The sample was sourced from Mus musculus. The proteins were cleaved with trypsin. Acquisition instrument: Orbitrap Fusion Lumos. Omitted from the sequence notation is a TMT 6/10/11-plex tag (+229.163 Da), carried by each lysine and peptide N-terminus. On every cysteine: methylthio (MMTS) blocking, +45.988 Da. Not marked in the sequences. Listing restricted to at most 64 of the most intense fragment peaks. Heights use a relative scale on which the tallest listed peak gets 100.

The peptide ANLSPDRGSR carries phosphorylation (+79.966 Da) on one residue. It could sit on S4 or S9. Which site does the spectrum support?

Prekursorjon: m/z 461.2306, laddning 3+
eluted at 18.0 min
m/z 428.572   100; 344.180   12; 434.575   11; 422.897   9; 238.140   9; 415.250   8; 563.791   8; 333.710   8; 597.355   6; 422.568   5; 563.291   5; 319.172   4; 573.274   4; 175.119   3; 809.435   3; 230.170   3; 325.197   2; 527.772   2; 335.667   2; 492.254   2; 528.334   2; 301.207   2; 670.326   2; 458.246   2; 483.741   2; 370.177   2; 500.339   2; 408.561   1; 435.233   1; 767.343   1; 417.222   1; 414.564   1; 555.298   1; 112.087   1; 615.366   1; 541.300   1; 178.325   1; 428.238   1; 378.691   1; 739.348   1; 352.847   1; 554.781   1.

Site: S4. Peptide: ANLS[Phospho]PDRGSR. On the basis of y4^2 at 238.140, y3 at 319.172 and y6^2 at 344.180, the site that fits is S4, not S9.

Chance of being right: 99%
Assigned peaks: R-NH3 immonium (112.087), y1 (175.119), intact tag (230.170), y4^2 (238.140), b1 (301.207), y3 (319.172), y6-NH3^2 (335.667), y6^2 (344.180), y7-H3PO4^2 (378.691), b2 (415.250), p-H3PO4^3 (428.572), y8-H3PO4^2 (435.233), y4-NH3 (458.246), y9-H3PO4^2 (492.254), a3 (500.339), b3 (528.334), b9-H3PO4^2 (555.298), y5-NH3 (573.274), b4-H3PO4 (597.355), y6-NH3 (670.326), b6-H3PO4 (809.435)